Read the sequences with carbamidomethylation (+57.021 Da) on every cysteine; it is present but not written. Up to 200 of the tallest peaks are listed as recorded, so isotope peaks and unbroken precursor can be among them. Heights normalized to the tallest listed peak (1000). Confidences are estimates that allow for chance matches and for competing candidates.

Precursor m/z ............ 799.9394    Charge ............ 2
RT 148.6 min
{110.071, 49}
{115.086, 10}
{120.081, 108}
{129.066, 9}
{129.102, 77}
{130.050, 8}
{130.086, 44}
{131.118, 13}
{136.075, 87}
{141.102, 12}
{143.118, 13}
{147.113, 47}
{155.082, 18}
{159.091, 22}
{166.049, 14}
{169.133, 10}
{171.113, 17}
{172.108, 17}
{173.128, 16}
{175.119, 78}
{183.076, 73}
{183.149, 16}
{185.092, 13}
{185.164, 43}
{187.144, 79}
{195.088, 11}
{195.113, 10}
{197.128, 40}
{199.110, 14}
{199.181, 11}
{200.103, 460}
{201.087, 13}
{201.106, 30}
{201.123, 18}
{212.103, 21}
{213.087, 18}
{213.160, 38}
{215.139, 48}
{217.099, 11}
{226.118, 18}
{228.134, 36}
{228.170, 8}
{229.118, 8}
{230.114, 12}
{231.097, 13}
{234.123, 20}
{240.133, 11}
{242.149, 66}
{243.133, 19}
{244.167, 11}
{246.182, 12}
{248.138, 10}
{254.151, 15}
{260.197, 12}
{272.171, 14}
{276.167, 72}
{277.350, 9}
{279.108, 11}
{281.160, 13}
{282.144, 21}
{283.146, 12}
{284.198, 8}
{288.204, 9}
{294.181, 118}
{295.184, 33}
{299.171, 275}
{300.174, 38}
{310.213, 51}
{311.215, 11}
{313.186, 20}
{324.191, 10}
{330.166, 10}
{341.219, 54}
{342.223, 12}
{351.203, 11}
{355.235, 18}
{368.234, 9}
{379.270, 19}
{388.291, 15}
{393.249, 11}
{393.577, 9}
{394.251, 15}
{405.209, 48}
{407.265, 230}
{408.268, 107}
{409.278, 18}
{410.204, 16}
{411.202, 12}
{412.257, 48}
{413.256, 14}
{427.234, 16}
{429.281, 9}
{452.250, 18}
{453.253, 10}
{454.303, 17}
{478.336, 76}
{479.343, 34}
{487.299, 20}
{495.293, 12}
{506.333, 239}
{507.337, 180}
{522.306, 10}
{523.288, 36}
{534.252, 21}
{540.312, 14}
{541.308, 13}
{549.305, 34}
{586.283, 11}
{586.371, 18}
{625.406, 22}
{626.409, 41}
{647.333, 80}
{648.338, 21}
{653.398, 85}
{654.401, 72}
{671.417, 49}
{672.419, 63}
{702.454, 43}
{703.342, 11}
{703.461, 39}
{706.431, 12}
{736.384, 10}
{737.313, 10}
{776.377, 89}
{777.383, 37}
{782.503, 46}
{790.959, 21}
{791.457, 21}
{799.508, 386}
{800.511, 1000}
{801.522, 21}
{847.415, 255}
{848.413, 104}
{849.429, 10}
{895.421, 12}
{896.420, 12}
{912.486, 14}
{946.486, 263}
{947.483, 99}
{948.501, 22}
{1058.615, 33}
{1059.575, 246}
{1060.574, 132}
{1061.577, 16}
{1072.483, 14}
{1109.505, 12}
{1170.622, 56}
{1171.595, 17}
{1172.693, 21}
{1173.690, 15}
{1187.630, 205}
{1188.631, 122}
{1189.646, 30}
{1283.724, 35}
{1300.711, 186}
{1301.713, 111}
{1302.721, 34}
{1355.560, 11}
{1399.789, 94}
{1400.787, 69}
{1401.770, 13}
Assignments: 143.118 (int(VA-28)) | 171.113 (int(VA)) | 172.108 (a2) | 175.119 (y1) | 183.076 (b2-17) | 185.164 (int(VL-28)) | 200.103 (b2) | 201.087 (int(AE)) | 201.106 (b2 13C) | 213.087 (int(ET-18)) | 213.160 (int(VL)) | 215.139 (int(EL-28)) | 228.134 (int(QV)) | 231.097 (int(ET)) | 242.149 (int(LQ)) | 243.133 (int(EL)) | 276.167 (y2) | 281.160 (b3-18) | 282.144 (b3-17) | 284.198 (int(LVA)) | 299.171 (b3) | 300.174 (b3 13C) | 341.219 (int(QVL)) | 342.223 (int(QVL) 13C) | 355.235 (int(LQL)) | 405.209 (y3) | 412.257 (b4) | 454.303 (int(VLQL)) | 522.306 (b5-18) | 523.288 (b5-17) | 534.252 (y4) | 540.312 (b5) | 625.406 (a6) | 647.333 (y5) | 648.338 (y5 13C) | 653.398 (b6) | 654.401 (b6 13C) | 776.377 (y6) | 777.383 (y6 13C) | 847.415 (y7) | 848.413 (y7 13C) | 946.486 (y8) | 947.483 (y8 13C) | 1059.575 (y9) | 1060.574 (y9 13C) | 1061.577 (y9 13C2) | 1187.630 (y10) | 1188.631 (y10 13C) | 1300.711 (y11) | 1301.713 (y11 13C) | 1302.721 (y11 13C2) | 1399.789 (y12) | 1400.787 (y12 13C)
Possible sequences:
1) AQVLQLVAELEETR | 99%
Modified residues: none
Molecular formula: C69H119N19O24
Calculated monoisotopic mass: 1597.8675 Da
Mass error: -2.1 ppm
Bonds covered: 12 of 13
Protein's organism: Mus musculus
Precursor neutral mass: 1597.864 Da
Residues the ladder does not order: A1-Q2

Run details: The sample was taken from Mus musculus. Experimental condition: material: whole brain; genotype: wild type (Grb2 fl/fl control). Digest: trypsin. Spectra were acquired by HCD fragmentation; the instrument was Q Exactive Plus.